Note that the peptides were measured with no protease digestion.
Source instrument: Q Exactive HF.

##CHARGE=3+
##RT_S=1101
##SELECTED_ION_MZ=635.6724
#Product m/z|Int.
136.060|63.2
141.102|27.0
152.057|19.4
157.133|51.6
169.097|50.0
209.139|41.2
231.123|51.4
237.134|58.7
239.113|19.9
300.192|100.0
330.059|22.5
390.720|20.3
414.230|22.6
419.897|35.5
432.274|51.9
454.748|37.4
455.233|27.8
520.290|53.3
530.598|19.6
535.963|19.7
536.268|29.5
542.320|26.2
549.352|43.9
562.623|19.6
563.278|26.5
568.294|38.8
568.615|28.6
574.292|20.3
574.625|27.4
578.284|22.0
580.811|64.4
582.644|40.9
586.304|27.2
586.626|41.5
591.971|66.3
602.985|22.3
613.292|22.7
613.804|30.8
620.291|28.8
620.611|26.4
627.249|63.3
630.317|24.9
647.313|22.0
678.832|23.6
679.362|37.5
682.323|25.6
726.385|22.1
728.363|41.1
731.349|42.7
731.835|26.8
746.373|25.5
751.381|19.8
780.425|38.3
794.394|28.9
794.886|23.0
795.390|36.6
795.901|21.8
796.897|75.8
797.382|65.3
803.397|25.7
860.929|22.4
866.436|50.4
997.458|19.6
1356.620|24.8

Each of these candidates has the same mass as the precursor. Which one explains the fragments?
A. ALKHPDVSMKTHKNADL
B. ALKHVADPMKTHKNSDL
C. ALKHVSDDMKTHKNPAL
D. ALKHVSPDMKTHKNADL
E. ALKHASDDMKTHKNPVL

Selected: C, ALKHVSDDMKTHKNPAL. How many b and y ions does each candidate match? 3 for A, 5 for B, 15 for C, 5 for D and 3 for E.

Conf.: 0.99
Fragment ions: y3 at 300.192 | y14^2 at 796.897 | y9^2 at 520.290 | b4-H2O at 432.274 | a2 at 157.133 | b8 at 866.436 | b5 at 549.352 | y13^2 at 728.363 | y7 at 780.425 | b14-NH3^2 M+1 at 795.390 | b11^2 at 613.804 | b14-H2O^2 at 794.394 | y15^3 M+1 at 574.625 | y5 at 542.320 | b14^2 at 803.397 | y12^2 at 678.832 | b14-NH3^2 at 794.886 | y4 at 414.230 | y15^2 at 860.929 | y15^3 at 574.292 | y7^2 at 390.720 | b9 at 997.458